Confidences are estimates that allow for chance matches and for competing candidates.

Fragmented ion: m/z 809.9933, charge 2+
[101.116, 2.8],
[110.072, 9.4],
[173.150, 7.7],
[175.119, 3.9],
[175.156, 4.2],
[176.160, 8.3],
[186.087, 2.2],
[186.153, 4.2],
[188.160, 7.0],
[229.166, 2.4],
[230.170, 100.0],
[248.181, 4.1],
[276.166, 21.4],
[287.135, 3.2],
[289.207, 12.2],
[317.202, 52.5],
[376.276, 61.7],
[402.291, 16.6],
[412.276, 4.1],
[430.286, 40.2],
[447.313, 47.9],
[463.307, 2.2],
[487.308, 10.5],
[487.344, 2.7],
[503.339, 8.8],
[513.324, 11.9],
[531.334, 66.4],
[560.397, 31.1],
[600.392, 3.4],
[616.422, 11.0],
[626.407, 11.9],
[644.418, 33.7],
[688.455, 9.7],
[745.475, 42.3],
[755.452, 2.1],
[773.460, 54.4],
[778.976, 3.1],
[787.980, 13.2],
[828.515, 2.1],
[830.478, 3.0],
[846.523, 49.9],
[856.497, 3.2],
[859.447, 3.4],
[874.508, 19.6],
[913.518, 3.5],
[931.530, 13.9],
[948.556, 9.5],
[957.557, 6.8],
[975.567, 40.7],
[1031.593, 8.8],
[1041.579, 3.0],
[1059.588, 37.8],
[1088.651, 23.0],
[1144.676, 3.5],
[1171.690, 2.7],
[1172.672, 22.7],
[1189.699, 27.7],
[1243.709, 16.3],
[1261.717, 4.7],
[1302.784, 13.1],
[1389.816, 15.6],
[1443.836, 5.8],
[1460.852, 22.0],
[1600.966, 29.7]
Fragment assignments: 376.276 -> y1; 447.313 -> y2; 560.397 -> y3; 688.455 -> y4; 745.475 -> y5; 846.523 -> y6; 975.567 -> y7; 1088.651 -> y8; 1189.699 -> y9; 1302.784 -> y10; 317.202 -> b1; 430.286 -> b2; 531.334 -> b3; 644.418 -> b4; 773.460 -> b5; 874.508 -> b6; 931.530 -> b7; 1059.588 -> b8; 1172.672 -> b9; 1243.709 -> b10; 828.515 -> y6-H2O; 957.557 -> y7-H2O; 1171.690 -> y9-H2O; 412.276 -> b2-H2O; 513.324 -> b3-H2O; 626.407 -> b4-H2O; 755.452 -> b5-H2O; 856.497 -> b6-H2O; 913.518 -> b7-H2O; 1041.579 -> b8-H2O; 289.207 -> a1; 402.291 -> a2; 503.339 -> a3; 616.422 -> a4; 1031.593 -> a8; 1144.676 -> a9; 186.087 -> int GQ; 287.135 -> int TGQ; 230.170 -> intact tag
Peptide matches:
1) [TMT6plex]-SLTIETGQLAK[TMT6plex] (high)
Formula: C66[13C]8H129N15[15N]2O22
Theoretical neutral mass: 1617.9707 Da
Error: +0.8 ppm
Explained intensity: 82%
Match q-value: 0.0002
Protein match: Polyribonucleotide nucleotidyltransferase (pnp, Q99UJ8)
Protein positions: 16-26
Neutral mass: 1617.972 Da

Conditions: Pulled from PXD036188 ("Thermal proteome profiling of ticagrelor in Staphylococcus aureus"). The biological material was derived from Staphylococcus aureus. Recorded for this sample: tmt mix: ticagrelor doses and temperatures (2D thermal proteome profiling). Enzymatic digestion was performed using trypsin. The peptides were measured on Q Exactive.